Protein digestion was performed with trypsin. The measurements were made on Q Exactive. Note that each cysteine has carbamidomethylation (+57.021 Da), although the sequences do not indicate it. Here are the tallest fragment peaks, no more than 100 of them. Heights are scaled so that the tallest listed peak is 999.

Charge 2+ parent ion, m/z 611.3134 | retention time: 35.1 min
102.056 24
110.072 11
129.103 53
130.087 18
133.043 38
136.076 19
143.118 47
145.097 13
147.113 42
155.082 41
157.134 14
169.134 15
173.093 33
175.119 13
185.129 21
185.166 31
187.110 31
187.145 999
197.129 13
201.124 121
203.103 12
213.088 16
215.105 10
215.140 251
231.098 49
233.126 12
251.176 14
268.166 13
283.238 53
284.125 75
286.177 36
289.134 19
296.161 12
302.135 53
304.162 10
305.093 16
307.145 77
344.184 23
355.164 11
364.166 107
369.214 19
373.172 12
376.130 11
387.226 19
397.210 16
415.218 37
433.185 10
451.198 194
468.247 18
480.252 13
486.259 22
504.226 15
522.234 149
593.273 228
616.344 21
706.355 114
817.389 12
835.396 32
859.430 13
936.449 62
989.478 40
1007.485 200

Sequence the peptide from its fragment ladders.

For precursor m/z 611.3134 and charge 2+: neutral mass 1220.612 Da.

Series: y; read from: C-terminus; start: water plus a proton (19.018):
y1 147.113: +128.095 = K
y2 307.145: +160.032 = C(+57.02)
y3 364.166: +57.021 = G
y4 451.198: +87.032 = S
y5 522.234: +71.036 = A
y6 593.273: +71.039 = A
y7 706.355: +113.082 = L/I
y8 835.396: +129.041 = E
y9 936.449: +101.053 = T
y10 1007.485: +71.036 = A
Subtract the last y ion from the whole peptide (MH+): 214.13 = a gap that could be L/I + T

b ions read from the N-terminal end; the starting point is a proton (1.007):
b2 215.140: +214.133 = a gap that could be L/I + T
b3 286.177: +71.037 = A
b4 387.226: +101.049 = T

The steps fix [gap 214.133]ATELAASGCK, where a mass stands for residues that they leave open. L stands for leucine or isoleucine, which have the same mass.

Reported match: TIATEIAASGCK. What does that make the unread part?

Gap 214.133 -> TI (214.132)
Calculated mass 1220.607 Da; observed 1220.612 Da.

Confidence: 0.99
Assignments:
a2: 187.145
b2: 215.140
y6: 593.273
y10: 1007.485
y4: 451.198
y5: 522.234
y7: 706.355
y3: 364.166
y2: 307.145
internal-ATE-H2O: 284.125
y9: 936.449
internal-ATE: 302.135
y1-H2O: 129.103
internal-TE: 231.098
y1: 147.113
internal-AT-H2O: 155.082
y10-H2O: 989.478
imm. C(cam): 133.043
internal-IATE: 415.218
b3: 286.177
internal-AT: 173.093
y8: 835.396
imm. E: 102.056
internal-TEI: 344.184
internal-IA: 185.129
b4-H2O: 369.214
y2-H2O: 289.134
b4: 387.226
y1-NH3: 130.087
internal-SGC: 305.093
internal-TE-H2O: 213.088
y5-H2O: 504.226
internal-IA-CO: 157.134
b3-H2O: 268.166
internal-AT-CO: 145.097
b2-H2O: 197.129
internal-TE-CO: 203.103
y8-H2O: 817.389
internal-ASGC: 376.130
y4-H2O: 433.185